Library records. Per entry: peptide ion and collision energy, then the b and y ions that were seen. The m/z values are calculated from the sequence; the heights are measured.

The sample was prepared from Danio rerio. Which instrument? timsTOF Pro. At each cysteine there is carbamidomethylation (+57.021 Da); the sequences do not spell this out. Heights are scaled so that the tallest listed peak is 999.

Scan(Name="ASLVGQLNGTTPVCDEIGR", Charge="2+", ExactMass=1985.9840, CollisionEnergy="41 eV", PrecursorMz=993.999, data=[
    (232.140,302,"y2"),
    (272.160,663,"b3"),
    (345.224,369,"y3"),
    (371.229,495,"b4"),
    (428.250,302,"b5"),
    (474.267,999,"y4"),
    (556.309,151,"b6"),
    (589.294,193,"y5"),
    (669.393,940,"b7"),
    (749.325,395,"y6"),
    (783.436,512,"b8"),
    (840.457,277,"b9"),
    (848.393,285,"y7"),
    (941.505,269,"b10"),
    (945.446,403,"y8"),
    (1042.553,277,"b11"),
    (1046.494,252,"y9"),
    (1147.541,176,"y10"),
    (1204.563,630,"y11"),
    (1318.606,185,"y12")
])

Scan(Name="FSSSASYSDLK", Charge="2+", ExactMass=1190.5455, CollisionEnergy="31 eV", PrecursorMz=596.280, data=[
    (235.108,505,"b2"),
    (260.197,322,"y2"),
    (375.224,279,"y3"),
    (462.256,999,"y4"),
    (480.209,333,"b5"),
    (567.241,172,"b6"),
    (625.319,516,"y5"),
    (712.351,473,"y6"),
    (783.388,226,"y7"),
    (870.420,419,"y8"),
    (957.452,97,"y9"),
    (1044.484,344,"y10")
])

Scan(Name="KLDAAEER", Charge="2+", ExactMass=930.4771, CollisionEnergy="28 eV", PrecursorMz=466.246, data=[
    (242.186,141,"b2"),
    (304.162,123,"y2"),
    (357.213,64,"b3"),
    (433.204,126,"y3"),
    (499.287,74,"b5"),
    (504.241,316,"y4"),
    (575.278,797,"y5"),
    (628.330,132,"b6"),
    (690.305,999,"y6"),
    (757.373,28,"b7"),
    (803.389,591,"y7")
])

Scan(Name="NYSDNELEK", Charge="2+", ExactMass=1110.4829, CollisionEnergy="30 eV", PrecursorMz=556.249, data=[
    (276.155,546,"y2"),
    (278.114,203,"b2"),
    (365.146,343,"b3"),
    (389.239,999,"y3"),
    (518.282,226,"y4"),
    (594.215,58,"b5"),
    (632.325,482,"y5"),
    (747.352,662,"y6"),
    (834.384,163,"y7"),
    (997.447,209,"y8")
])